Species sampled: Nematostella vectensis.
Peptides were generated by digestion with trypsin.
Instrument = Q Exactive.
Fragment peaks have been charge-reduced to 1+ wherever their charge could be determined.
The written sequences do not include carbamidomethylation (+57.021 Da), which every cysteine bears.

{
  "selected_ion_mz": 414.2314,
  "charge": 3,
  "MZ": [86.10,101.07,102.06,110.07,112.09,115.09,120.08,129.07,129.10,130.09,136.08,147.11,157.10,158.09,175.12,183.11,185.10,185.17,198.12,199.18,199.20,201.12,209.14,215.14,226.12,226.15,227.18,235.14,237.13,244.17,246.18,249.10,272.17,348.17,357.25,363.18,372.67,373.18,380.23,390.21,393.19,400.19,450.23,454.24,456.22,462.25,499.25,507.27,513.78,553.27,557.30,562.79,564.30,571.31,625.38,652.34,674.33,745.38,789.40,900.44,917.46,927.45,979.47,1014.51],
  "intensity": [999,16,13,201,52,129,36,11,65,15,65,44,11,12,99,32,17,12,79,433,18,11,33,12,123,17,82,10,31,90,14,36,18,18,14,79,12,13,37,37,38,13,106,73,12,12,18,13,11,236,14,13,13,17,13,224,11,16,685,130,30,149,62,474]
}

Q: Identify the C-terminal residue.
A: R, that is, arginine.

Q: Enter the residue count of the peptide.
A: 10 amino acid residues.

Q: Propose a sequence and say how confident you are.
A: {"ILPQHVYNTR": 0.99}

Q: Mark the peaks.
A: [(175.12, "y1"), (390.21, "y3"), (553.27, "y4"), (652.34, "y5"), (789.40, "y6"), (917.46, "y7"), (1014.51, "y8"), (564.30, "y9²⁺"), (227.18, "b2"), (158.09, "y1-NH3"), (900.44, "y7-NH3"), (450.23, "y7-H2O²⁺"), (499.25, "y8-NH3²⁺"), (199.18, "a2"), (198.12, "int. PQ-CO"), (209.14, "int. HV-CO"), (226.12, "int. PQ"), (237.13, "int. HV"), (363.18, "int. PQH"), (462.25, "int. PQHV"), (86.10, "immonium L/I"), (101.07, "immonium Q"), (110.07, "immonium H"), (112.09, "immonium R-NH3"), (136.08, "immonium Y")]

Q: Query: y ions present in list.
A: y1, y3, y4, y5, y6, y7, y8 and y9.